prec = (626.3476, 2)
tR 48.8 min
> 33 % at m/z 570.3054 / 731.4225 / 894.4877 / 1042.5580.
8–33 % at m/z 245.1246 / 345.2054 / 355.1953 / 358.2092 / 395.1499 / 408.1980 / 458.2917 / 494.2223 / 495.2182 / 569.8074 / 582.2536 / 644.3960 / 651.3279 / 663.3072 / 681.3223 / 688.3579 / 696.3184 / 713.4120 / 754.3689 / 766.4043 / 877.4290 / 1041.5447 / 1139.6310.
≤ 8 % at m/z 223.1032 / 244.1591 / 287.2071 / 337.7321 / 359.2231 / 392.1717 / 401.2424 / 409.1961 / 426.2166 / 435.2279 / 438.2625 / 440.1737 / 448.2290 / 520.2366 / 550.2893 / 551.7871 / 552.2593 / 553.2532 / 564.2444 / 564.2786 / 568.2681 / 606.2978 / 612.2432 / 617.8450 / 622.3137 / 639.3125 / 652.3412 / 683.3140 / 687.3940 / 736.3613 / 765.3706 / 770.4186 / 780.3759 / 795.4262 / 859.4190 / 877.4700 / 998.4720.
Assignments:
244.1591	y2 +PK
345.2054	y3 +T
458.2917	y4 +L
644.3960	y6 +SV
731.4225	y7 +S
894.4877	y8 +Y
1041.5447	y9 +F
569.8074	y10^2+ +P
358.2092	b3 +LPF
713.4120	y7-H2O
877.4700	y8-NH3
617.8450	precursor-NH3^2+
495.2182	int. PFYS
582.2536	int. PFYSS
681.3223	int. PFYSSV
Proposed peptide: LPFYSSVLTPK (prob. 99%)
Modifications: none
Share of listed intensity explained: 42%
Backbone bonds with an ion: 8 of 10
Precursor neutral mass: 1250.681 Da
Peptide ends: one end was not made by the enzyme
Residues the ladder does not order: S6-V7, P10-K11

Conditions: Recorded for this sample: organism: Macaca fascicularis; material: sperm. Digestion protease: trypsin. MS used: timsTOF Pro.